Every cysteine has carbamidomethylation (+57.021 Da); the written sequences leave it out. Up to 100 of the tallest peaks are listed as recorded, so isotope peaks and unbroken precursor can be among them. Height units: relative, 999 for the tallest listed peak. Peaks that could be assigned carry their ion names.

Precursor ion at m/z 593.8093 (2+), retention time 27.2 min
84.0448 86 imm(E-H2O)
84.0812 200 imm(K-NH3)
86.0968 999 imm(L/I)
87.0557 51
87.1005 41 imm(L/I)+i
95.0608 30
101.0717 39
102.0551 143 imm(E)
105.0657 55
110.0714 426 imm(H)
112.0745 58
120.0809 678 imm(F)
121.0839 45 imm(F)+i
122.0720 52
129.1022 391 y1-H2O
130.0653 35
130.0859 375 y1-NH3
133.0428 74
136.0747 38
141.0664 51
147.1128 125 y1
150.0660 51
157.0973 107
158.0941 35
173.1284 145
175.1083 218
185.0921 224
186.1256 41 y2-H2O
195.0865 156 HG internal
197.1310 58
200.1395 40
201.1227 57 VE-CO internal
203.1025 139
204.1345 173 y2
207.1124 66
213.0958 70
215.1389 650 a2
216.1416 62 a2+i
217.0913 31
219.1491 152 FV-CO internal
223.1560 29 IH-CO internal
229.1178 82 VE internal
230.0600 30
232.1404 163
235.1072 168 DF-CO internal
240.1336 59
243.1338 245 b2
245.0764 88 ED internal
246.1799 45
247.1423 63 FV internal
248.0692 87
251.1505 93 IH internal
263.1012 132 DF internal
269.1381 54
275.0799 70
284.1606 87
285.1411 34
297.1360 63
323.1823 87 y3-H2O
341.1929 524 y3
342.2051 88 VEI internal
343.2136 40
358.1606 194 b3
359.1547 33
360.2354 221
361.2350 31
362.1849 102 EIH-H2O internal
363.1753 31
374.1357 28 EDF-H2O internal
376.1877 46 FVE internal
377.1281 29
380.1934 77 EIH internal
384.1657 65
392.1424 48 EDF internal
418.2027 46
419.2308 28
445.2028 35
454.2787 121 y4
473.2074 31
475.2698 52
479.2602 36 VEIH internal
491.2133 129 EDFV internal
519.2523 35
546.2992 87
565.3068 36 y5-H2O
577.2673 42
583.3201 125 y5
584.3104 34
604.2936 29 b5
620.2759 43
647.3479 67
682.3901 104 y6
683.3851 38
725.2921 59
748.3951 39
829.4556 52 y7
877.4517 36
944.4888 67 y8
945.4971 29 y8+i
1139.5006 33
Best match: LEDFVEIHGK
Confidence: 99%
PTMs: none | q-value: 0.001 | Source protein: Alpha-crystallin A chain (Cryaa, P24622) | Organism: Mus musculus | Peptide ends: one end was not made by the enzyme | Order not fixed by the main ion series: L1-E2

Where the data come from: Sample species: Mus musculus. Sample conditions: strain: C57BL/6J; material: retina; extract: global proteome (no glycan enrichment). Digestion protease: trypsin. Note that the data were acquired on LTQ Orbitrap Velos with HCD fragmentation.